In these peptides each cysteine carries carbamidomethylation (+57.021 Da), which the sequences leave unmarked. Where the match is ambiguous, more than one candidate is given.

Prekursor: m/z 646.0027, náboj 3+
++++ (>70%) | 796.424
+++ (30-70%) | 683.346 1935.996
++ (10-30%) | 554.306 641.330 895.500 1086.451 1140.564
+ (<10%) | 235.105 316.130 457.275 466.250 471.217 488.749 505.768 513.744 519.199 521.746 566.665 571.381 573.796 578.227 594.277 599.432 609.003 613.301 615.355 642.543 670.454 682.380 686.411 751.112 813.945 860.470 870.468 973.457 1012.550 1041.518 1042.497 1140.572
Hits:
* KPDGDVLAMNVIEEIHR - strong
Formula: C83H138N24O27S | Monoisotopic mass: 1934.9884 Da | Explained intensity: 51% | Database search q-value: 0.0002 | From protein: Fructose-1,6-bisphosphate aldolase (CCNA_03360, A0A0H3CBD8) | Protein positions: 206-222 | Species: Caulobacter vibrioides | Measured neutral mass: 1934.986 Da | Residues the ladder does not order: K1-A8, M9-N10, E14-R17
Marked peaks: 554.306 -> y4, 683.346 -> y5, 796.424 -> b8, 895.500 -> y7, 1041.518 -> b10, 1140.572 -> b11, 1935.996 -> precursor

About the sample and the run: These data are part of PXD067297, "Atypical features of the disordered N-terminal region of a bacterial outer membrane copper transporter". The sample originates from Caulobacter vibrioides NA1000. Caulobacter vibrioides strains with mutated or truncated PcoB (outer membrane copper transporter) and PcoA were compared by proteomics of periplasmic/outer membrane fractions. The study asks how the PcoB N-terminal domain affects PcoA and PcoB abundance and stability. Sample details: strain: NA1000; medium: PYE. The proteins underwent trypsin digestion. Spectra from timsTOF Pro.